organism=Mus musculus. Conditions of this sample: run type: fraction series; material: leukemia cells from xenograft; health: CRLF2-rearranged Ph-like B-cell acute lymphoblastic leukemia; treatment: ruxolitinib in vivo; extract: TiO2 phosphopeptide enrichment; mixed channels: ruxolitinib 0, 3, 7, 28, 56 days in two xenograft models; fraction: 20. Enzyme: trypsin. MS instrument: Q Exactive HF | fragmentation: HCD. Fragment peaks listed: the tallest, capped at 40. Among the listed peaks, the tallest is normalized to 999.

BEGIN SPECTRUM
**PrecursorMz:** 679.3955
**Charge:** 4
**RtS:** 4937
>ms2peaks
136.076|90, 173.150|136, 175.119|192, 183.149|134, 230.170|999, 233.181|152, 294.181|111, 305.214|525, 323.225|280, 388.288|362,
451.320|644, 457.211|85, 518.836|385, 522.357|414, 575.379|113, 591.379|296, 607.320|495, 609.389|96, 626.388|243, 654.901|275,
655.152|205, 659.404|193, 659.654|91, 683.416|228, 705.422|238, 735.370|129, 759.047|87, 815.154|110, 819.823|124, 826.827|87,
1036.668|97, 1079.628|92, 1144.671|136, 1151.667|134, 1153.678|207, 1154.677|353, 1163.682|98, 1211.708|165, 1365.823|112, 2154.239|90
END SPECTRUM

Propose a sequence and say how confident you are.
  (tmtpro)-GK(tmtpro)LEITDNK(tmtpro)NS(ph)AK(tmtpro) (near certain, 99%)

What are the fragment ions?
y1 (451.320), tag ion (305.214), y2 (522.357), b4^2 (518.836), y3-H3PO4 (591.379), precursor-H3PO4^4 (654.901), y6-H3PO4^2 (626.388), y4-H3PO4 (705.422), b7^2 (683.416), precursor-H3PO4^4 iso1 (655.152), b5^2 (575.379), b7 (1365.823), b4 (1036.668)

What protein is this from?
Serine/threonine-protein kinase PRP4 homolog (Prp4k, Q61136), residues 170 to 182 (other genes whose proteins hold it: 1).

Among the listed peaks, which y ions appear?
y1 and y2.

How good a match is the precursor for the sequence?
The calculated value is m/z 679.3953, and the resulting error is +0.3 ppm.

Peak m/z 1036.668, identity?
The ion b4 accounts for m/z 1036.668: the first 4 residues (GKLE), charge 1+.